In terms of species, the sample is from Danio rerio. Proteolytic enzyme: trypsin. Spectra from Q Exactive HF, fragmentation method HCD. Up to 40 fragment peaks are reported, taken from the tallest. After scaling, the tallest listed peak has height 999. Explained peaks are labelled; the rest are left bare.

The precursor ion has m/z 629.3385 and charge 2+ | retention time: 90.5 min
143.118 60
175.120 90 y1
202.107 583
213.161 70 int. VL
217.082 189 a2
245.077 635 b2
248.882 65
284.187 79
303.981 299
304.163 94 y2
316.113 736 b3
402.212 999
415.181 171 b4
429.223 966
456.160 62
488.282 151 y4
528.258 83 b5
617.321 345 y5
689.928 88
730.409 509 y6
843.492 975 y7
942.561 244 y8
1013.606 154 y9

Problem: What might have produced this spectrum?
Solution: DEAVLLEALER
How sure: secure

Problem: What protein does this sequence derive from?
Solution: Galectin-3-binding protein A (lgals3bpa, Q24JV9), residues 329 to 339 (other genes whose proteins hold it: 2).

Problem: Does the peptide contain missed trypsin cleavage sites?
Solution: No missed sites.